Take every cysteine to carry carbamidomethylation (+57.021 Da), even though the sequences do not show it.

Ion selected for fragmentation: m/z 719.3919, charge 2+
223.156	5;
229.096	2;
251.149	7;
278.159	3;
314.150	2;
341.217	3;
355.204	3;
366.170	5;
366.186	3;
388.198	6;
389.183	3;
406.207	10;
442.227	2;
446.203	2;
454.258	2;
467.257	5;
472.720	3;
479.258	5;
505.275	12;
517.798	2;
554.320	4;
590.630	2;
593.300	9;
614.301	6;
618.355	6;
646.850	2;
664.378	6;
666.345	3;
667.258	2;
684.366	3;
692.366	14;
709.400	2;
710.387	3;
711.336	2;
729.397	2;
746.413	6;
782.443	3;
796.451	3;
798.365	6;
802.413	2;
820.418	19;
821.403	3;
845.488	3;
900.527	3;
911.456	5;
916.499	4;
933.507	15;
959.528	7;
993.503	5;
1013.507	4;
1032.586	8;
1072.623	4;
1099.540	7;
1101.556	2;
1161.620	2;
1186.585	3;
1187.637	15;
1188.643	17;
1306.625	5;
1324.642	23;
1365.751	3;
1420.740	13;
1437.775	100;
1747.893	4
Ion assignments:
- y3 +QMK, 406.207
- y4 +V, 505.275
- y5 +L, 618.355
- y6 +Q, 746.413
- y7 +V, 845.488
- y8 +N, 959.528
- y9 +L, 1072.623
- y10 +D, 1187.637
- b2 +HI, 251.149
- b3 +D, 366.170
- b4 +L, 479.258
- b5 +N, 593.300
- b6 +V, 692.366
- b7 +Q, 820.418
- b8 +L, 933.507
- b8²⁺, 467.257
- b9 +V, 1032.586
- y3-H2O, 388.198
- y3-NH3, 389.183
- y6-NH3, 729.397
- b7-H2O, 802.413
- b8-NH3, 916.499
- a2, 223.156
- parent-H2O²⁺, 710.387
- parent, 1437.775
- internal VQL, 341.217
- internal DLNV, 442.227
- y10 13C, 1188.643
Putative peptide: HIDLNVQLVQMK
Confidence in the match: very strong
Close rivals: none in contention
PTMs: none
Formula: C63H108N18O18S
Theoretical neutral mass: 1436.7810 Da
Mass error: -8.1 ppm
Explained intensity: 67%
Bond coverage: 8 of 11
Taxon: Bos taurus
Neutral mass: 1436.769 Da

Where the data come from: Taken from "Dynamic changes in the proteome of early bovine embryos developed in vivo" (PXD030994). Organism(s): Bos taurus. For digestion, trypsin was used. Instrument | timsTOF Pro.